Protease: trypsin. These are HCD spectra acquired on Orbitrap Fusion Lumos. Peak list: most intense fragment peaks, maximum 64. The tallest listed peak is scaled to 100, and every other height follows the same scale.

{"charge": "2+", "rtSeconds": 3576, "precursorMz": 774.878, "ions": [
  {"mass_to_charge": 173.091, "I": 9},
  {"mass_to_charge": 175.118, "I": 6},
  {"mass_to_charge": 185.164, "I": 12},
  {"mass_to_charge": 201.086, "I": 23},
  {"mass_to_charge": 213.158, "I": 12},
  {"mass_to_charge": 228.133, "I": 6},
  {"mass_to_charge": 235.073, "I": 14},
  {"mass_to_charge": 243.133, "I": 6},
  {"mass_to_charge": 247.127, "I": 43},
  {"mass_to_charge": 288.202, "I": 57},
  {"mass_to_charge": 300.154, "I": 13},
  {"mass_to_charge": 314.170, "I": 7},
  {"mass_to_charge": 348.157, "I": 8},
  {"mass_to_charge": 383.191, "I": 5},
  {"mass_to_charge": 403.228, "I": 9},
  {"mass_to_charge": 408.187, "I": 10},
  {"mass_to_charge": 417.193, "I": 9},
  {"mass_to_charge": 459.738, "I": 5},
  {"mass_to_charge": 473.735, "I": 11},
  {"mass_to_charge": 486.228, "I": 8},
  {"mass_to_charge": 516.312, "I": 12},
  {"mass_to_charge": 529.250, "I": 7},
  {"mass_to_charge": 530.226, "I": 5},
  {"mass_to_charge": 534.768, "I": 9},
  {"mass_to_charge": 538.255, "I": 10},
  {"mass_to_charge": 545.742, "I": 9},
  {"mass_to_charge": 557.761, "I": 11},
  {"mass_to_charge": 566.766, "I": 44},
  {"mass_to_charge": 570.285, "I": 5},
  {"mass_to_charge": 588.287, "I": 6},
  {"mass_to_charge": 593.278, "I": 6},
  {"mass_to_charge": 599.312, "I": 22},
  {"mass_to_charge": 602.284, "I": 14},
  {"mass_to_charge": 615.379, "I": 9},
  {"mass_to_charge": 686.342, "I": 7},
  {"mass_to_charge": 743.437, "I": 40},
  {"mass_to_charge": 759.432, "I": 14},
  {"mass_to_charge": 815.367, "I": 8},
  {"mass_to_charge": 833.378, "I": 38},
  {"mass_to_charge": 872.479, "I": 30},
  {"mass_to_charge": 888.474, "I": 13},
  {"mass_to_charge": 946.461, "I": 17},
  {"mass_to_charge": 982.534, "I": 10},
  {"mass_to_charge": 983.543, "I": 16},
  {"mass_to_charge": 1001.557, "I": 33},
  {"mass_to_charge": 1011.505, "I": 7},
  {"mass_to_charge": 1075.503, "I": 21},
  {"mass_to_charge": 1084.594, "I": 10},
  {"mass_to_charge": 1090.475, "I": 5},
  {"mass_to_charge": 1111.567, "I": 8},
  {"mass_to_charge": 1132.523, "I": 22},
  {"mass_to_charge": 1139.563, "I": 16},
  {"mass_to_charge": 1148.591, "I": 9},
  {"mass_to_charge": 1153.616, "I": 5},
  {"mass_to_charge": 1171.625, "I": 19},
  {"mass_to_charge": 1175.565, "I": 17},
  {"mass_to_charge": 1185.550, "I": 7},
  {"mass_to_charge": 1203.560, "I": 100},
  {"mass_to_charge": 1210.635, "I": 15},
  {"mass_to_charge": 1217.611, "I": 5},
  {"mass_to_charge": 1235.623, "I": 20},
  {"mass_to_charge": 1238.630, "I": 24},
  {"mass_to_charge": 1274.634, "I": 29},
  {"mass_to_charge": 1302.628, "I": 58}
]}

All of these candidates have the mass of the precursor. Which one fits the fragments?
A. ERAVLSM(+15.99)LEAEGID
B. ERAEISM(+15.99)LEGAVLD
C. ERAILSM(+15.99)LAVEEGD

Answer: B (ERAEISM(+15.99)LEGAVLD).

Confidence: 99%
Peak identities: 1203.56 b11; 1302.63 b12; 566.77 b10²⁺; 247.13 y2; 833.38 b7; 1274.63 a12; 1238.63 b12-CH4SO; 201.09 int AE; 1132.52 b10; 599.31 b5; 1075.50 b9; 946.46 b8; 1175.57 a11; 1139.56 b11-CH4SO; 602.28 b11²⁺; 235.07 int SM(+15.99); 300.15 int LEG; 213.16 int VL; 185.16 int VL-CO; 473.74 b8²⁺; 557.76 b10-H2O²⁺; 408.19 b7-H2O²⁺; 538.26 b9²⁺; 417.19 b7²⁺; 173.09 int AE-CO; 486.23 b4; 348.16 int ISM(+15.99); 815.37 b7-H2O; 314.17 int AEI; 1011.51 b9-CH4SO; 529.25 b9-H2O²⁺; 1185.55 b11-H2O; 686.34 b6; 243.13 int EI; 228.13 int GAV; 593.28 b11-H2O²⁺